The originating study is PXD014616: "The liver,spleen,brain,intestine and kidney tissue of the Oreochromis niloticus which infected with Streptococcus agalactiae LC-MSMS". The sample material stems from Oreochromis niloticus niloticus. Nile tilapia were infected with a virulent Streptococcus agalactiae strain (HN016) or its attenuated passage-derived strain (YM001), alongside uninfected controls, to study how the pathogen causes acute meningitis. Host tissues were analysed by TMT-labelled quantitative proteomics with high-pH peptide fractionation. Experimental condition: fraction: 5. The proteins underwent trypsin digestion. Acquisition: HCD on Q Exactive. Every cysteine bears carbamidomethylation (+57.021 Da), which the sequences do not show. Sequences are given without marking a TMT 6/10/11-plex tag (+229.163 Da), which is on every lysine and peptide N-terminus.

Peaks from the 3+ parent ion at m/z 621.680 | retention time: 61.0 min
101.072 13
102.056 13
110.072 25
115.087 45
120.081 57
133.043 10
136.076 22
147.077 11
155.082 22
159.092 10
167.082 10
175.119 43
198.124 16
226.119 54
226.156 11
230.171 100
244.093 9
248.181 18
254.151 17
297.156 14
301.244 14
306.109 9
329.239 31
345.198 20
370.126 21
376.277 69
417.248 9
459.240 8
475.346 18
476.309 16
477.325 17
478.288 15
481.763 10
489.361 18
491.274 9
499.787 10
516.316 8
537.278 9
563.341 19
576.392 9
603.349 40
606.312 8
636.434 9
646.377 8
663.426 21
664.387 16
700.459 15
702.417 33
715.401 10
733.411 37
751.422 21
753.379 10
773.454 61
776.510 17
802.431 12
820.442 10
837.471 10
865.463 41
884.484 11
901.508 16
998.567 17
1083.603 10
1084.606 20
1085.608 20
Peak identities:
mz,ion
175.119,y1 +R
417.248,y3 +LE
516.316,y4 +V
603.349,y5 +S
702.417,y6 +V
773.454,y7 +A
901.508,y8 +Q
998.567,y9 +P
499.787,y9^2
329.239,b1 +V
476.309,b2 +F
563.341,b3 +S
664.387,b4 +T
751.422,b5 +S
865.463,b6 +N
884.484,y8-NH3
491.274,y9-NH3^2
646.377,b4-H2O
733.411,b5-H2O
301.244,a1
837.471,a6
297.156,int PQA
101.072,immonium Q
102.056,immonium E
120.081,immonium F
230.171,tag ion
Suggested sequence: VFSTSNPQAVSVLER
Confidence: 0.99
Formula: C79[13C]4H136N21[15N]O26 | Share of listed intensity explained: 50% | Bond coverage: 13 of 14 | Protein: mitogen-activated protein kinase (MAPK12, A0A669F1T3) | Location: 275-289 | Taxon: Oreochromis niloticus | Residues the ladder does not order: L13-E14